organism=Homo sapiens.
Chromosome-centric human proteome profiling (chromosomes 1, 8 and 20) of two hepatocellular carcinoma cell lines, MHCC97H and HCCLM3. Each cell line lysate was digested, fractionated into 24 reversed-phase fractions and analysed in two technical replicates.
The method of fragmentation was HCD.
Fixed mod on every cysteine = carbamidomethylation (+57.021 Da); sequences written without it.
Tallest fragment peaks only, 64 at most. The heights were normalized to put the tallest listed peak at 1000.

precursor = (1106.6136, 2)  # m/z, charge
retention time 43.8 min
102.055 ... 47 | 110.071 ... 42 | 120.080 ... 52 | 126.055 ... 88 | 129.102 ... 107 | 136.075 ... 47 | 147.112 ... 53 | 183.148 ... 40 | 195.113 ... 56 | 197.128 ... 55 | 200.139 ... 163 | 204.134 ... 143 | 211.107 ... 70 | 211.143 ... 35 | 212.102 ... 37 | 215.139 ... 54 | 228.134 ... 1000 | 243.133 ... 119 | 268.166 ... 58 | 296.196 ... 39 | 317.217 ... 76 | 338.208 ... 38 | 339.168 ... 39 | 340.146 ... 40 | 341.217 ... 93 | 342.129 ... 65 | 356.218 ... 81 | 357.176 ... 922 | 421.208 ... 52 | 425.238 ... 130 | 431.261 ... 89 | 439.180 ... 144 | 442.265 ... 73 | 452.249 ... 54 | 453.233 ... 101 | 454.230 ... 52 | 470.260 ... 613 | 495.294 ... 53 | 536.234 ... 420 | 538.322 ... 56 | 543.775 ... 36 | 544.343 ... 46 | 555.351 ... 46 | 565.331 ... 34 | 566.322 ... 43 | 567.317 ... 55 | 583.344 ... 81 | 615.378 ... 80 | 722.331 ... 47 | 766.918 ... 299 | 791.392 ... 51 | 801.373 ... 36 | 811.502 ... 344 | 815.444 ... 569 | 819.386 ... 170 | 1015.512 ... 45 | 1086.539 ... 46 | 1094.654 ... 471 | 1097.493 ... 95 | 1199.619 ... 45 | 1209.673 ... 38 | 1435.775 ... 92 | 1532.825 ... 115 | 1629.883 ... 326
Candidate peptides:
1. NLEILPPPEDPSVPVALNIGK: 0.99
Modified residues: none; Elemental formula: C101H166N24O31; Monoisotopic mass: 2211.2151 Da; Precursor mass error: -1.1 ppm; Explained intensity: 87%; Backbone bonds with an ion: 15 of 20; Protein match: ATP-dependent RNA helicase A (DHX9, Q08211); Measured neutral mass: 2211.213 Da
Ions assigned:
  102.06 Imm-E
  129.10 y1-18
  147.11 y1
  183.15 LP-28 internal
  195.11 PP internal
  197.13 VP internal
  200.14 a2
  204.13 y2
  211.11 b2-17
  211.14 LP internal
  215.14 LE-28 internal
  228.13 b2
  243.13 LE internal
  268.17 PVA internal
  296.20 VPV internal
  317.22 y3
  338.21 LEI-18 internal
  339.17 b3-18
  340.15 b3-17
  341.22 LNI internal
  342.13 PED internal
  356.22 LEI internal
  357.18 b3
  421.21 PPPE internal
  431.26 y4
  439.18 PPED internal
  442.27 a4
  452.25 b4-18
  453.23 b4-17
  470.26 b4
  495.29 PVALN internal
  536.23 PPPED internal
  544.34 y5
  555.35 a5
  565.33 b5-18
  566.32 b5-17
  583.34 b5
  615.38 y6
  766.92 y15^2
  811.50 y8
  815.44 y16^2
  1094.65 y11
  1209.67 y12
  1435.78 y14
  1532.83 y15
  1629.88 y16